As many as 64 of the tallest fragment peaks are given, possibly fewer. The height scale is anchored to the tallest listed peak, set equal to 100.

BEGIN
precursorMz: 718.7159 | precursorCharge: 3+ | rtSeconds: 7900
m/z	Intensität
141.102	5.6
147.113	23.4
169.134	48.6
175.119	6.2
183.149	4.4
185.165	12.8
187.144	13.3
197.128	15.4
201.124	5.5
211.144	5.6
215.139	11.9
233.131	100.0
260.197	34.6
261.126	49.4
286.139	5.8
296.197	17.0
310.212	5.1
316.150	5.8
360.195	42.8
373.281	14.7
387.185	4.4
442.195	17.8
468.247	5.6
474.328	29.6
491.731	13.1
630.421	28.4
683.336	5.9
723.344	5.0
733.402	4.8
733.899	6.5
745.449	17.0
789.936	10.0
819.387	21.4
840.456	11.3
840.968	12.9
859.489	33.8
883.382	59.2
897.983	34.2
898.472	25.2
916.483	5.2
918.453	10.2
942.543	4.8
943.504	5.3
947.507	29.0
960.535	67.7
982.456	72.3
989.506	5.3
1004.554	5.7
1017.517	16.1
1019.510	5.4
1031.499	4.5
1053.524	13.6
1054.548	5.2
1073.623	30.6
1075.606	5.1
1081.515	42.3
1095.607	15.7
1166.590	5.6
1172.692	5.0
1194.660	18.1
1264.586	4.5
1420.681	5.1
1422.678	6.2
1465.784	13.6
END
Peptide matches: {"M(ox)LVDSLGDIVITNDGVTILK with a sodium ion in place of a proton (+21.982 Da); the site is not settled": 0.90}
Neutral mass: 2153.126 Da
Peak identities: {"y1": 147.113, "y2": 260.197, "y3": 373.281, "y3++": 187.144, "y4": 474.328, "y6": 630.421, "y7": 745.449, "y8": 859.489, "y9": 960.535, "y10": 1073.623, "y11": 1172.692, "y16++": 840.456, "y17++": 897.983, "y18++": 947.507, "b2": 261.126, "b3": 360.195, "b9": 982.456, "b10": 1081.515, "y9-NH3": 943.504, "b2-CH4SO": 197.128, "b3-CH4SO": 296.197, "b9-CH4SO": 918.453, "b10-CH4SO": 1017.517, "a2": 233.131, "a10": 1053.524, "internal SL": 201.124, "internal IT": 215.139, "internal DSL": 316.150}

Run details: Recorded for this sample: organism: Methanomassiliicoccus luminyensis; strain: DSM 25720; material: cells; extract: whole cell extract; time: 10 days growth. Enzyme used for proteolysis: trypsin. The fragmentation method was HCD, and the measurements were made on Q Exactive.